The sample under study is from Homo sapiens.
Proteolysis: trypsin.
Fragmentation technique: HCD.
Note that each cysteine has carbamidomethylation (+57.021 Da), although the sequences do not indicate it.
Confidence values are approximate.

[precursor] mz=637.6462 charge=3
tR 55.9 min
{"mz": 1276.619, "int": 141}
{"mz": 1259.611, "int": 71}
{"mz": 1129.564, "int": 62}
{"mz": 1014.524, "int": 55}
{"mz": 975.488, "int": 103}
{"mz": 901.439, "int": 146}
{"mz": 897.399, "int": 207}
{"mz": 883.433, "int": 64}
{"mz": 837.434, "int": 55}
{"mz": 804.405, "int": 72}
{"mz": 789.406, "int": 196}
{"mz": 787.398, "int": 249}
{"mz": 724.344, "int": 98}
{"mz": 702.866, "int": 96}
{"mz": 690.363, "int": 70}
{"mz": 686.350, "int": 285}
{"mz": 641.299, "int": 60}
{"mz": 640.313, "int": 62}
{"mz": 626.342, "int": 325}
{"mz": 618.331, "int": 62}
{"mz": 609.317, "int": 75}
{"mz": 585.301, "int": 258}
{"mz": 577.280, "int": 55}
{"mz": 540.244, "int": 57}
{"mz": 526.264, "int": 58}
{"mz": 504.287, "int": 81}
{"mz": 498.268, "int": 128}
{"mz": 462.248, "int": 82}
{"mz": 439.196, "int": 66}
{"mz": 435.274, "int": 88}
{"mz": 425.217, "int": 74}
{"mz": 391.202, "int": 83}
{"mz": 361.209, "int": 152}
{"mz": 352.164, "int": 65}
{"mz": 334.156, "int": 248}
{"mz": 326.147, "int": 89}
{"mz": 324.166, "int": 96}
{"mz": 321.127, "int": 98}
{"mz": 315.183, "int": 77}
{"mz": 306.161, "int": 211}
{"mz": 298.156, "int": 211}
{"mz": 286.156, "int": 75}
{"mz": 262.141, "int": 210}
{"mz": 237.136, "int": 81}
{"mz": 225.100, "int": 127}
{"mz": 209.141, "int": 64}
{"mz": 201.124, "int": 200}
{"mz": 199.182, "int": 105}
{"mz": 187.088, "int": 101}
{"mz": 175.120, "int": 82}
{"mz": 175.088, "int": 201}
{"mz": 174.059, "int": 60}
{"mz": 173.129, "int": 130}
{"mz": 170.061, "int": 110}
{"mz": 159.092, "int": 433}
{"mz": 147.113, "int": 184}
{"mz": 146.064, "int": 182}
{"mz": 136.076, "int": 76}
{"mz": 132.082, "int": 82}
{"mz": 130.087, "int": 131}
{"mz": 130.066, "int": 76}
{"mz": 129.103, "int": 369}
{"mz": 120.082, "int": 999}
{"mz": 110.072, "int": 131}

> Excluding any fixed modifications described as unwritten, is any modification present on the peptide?
Yes, list acetylation on the N-terminus.

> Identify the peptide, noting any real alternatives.
- (+42.01)-MFWKFDLNTTSHVDK	99%

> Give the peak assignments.
147.113 y1 +K, 262.141 y2 +D, 361.209 y3 +V, 498.268 y4 +H, 585.301 y5 +S, 686.350 y6 +T, 787.398 y7 +T, 901.439 y8 +N, 1014.524 y9 +L, 1129.564 y10 +D, 1276.619 y11 +F, 702.866 y12²⁺ +K, 174.059 b1 +(+42.01)-M, 321.127 b2 +F, 897.399 b6, 129.103 y1-H2O, 130.087 y1-NH3, 883.433 y8-H2O, 146.064 a1, 209.141 internal HV-CO, 225.100 internal SH, 237.136 internal HV, 306.161 internal FW-CO, 315.183 internal WK, 324.166 internal SHV, 326.147 internal TSH, 334.156 internal FW, 352.164 internal HVD, 391.202 internal KFD, 425.217 internal TSHV, 439.196 internal SHVD, 462.248 internal FWK, 504.287 internal KFDL, 577.280 internal WKFD, 609.317 internal FWKF, 110.072 imm(H), 120.082 imm(F), 159.092 imm(W)

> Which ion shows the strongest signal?
That peak, m/z 120.082, is imm(F): the immonium ion of phenylalanine.

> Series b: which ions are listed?
b1, b2 and b6.

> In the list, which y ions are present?
y1, y2, y3, y4, y5, y6, y7, y8, y9, y10, y11 and y12.

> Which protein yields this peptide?
Serine/threonine-protein phosphatase 6 regulatory subunit 2 (PPP6R2, O75170), residues 1 to 15.